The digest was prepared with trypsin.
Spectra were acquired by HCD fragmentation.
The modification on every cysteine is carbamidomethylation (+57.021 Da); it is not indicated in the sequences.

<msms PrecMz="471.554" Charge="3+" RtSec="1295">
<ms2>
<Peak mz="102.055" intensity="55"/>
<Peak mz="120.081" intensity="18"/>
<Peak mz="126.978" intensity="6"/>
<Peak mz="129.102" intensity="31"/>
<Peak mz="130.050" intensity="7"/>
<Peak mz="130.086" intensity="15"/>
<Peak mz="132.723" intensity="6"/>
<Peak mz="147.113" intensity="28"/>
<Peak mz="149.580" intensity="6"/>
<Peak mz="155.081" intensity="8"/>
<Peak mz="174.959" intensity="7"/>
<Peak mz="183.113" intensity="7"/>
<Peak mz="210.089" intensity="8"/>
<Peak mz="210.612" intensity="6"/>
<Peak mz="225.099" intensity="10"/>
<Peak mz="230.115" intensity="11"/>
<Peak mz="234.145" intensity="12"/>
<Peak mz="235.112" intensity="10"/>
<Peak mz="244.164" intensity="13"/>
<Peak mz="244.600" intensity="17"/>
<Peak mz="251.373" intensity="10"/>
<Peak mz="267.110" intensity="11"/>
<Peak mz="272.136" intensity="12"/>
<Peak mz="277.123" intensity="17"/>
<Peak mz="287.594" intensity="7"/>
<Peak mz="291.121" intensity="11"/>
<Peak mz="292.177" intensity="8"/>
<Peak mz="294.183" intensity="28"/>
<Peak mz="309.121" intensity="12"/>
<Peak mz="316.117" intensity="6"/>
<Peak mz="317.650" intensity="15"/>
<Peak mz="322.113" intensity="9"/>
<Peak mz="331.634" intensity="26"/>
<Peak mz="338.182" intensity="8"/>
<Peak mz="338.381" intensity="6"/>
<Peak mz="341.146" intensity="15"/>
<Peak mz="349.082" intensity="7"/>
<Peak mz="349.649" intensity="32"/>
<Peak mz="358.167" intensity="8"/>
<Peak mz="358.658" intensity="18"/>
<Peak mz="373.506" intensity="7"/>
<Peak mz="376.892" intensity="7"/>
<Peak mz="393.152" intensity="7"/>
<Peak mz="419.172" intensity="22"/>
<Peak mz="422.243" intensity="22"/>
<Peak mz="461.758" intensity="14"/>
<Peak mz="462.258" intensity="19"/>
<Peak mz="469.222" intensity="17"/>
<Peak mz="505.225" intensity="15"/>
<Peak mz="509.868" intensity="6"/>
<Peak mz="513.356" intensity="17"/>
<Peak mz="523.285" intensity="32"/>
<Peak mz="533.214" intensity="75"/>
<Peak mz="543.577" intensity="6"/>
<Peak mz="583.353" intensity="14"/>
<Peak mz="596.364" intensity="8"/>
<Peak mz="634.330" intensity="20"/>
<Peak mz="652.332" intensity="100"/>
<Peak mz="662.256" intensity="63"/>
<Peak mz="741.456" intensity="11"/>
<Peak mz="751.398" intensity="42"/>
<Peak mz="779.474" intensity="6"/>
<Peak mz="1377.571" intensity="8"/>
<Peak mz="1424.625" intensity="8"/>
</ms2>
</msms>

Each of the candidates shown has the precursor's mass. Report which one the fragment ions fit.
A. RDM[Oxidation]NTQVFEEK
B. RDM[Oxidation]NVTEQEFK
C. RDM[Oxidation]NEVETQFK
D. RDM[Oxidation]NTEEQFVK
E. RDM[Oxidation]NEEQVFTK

C - RDM[Oxidation]NEVETQFK. The matched b and y ions number 6 for A, 7 for B, 13 for C, 6 for D and 9 for E.

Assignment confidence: 0.99
Matched peaks: 147.113 is y(1); 294.183 is y(2); 422.243 is y(3); 523.285 is y(4); 652.332 is y(5); 751.398 is y(6); 272.136 is b(2); 419.172 is b(3); 210.089 is b(3) 2+; 533.214 is b(4); 267.110 is b(4) 2+; 662.256 is b(5); 331.634 is b(5) 2+; 129.102 is y(1)-H2O; 130.086 is y(1)-NH3; 634.330 is y(5)-H2O; 230.115 is TQ internal; 102.055 is Imm-E; 120.081 is Imm-F